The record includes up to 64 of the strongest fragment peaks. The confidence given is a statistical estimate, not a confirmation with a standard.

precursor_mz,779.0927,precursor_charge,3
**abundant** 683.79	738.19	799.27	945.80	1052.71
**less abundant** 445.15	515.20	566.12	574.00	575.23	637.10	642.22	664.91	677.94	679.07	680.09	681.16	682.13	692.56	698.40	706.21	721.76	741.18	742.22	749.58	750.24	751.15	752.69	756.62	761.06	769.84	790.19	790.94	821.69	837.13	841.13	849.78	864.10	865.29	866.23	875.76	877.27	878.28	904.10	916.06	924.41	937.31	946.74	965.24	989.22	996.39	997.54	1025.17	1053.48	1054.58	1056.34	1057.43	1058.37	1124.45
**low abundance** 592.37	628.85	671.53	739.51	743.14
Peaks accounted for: y4 (566.12), y5 +A (637.10), y6 +T (738.19), y7 +V (837.13), y12 2+ (706.21), y16 2+ (945.80), y17 2+ +T (996.39), b4 (445.15), b8 (924.41), b11 2+ +PYV (642.22), b12 2+ +T (692.56), b14 2+ +NV (799.27), b15 2+ +T (849.78), b12-H2O 2+ (683.79), y18 2+ or y9 (1052.71)
Rank 1: TELTPLRIPYVTNVTAEYVR
Assignment confidence: 99%
Modifications: none; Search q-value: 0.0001; Measured neutral mass: 2334.256 Da; Order not fixed by the main ion series: T1-L3, P5-I8, P9-V11, E17-R20

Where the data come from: Proteolysis was carried out with trypsin. The mass spectrometer used was Orbitrap Fusion Lumos, with CID as the fragmentation method. Low-resolution MS/MS; allow 0.5 m/z on fragment masses.